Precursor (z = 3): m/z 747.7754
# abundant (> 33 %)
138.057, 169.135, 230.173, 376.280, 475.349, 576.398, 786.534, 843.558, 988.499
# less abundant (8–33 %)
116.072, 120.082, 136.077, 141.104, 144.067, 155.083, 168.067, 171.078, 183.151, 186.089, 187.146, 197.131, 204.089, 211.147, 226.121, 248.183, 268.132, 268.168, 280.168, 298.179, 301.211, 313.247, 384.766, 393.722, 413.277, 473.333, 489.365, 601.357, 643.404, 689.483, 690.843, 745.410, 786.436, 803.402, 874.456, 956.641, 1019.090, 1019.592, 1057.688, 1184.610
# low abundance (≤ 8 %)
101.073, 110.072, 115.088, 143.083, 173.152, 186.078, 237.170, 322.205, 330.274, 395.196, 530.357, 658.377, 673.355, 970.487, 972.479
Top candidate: NEK(tmt)GQSDPVTIGPLTVK(tmt)
Conf.: very high, 99%
PTMs: a TMT 6/10/11-plex tag on K3 and a TMT 6/10/11-plex tag on K17; Elemental formula: C93[13C]8H171N23[15N]2O31; Bonds covered: 12 of 16; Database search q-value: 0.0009; Observed mass: 2240.304 Da; Residues whose order the peaks leave open: N1-K3, S6-D7, P8-V9
Annotation: 101.073 [Q immonium], 155.083 [internal GP], 169.135 [internal PV-28], 183.151 [internal PL-28], 186.089 [internal GQ], 197.131 [internal PV], 211.147 [internal PL], 230.173 [tag ion], 268.168 [internal IGP], 280.168 [internal PVT-18], 298.179 [internal PVT], 376.280 [y1], 384.766 [y5-18^2], 393.722 [b5^2], 413.277 [y6-18^2], 475.349 [y2], 576.398 [y3], 601.357 [b3], 658.377 [b4], 689.483 [y4], 786.436 [b5], 786.534 [y5], 843.558 [y6], 956.641 [y7], 970.487 [b7-18], 988.499 [b7], 1057.688 [y8], 1184.610 [b9]

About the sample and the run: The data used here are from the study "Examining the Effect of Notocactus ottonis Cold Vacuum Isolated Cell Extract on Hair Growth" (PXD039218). Sample conditions: organism: Mus musculus; material: skin; treatment: vehicle (propylene glycol, ethanol, water); time: 1 week; fraction: 4. The protease here was trypsin. MS2 spectra: HCD, acquired on Q Exactive.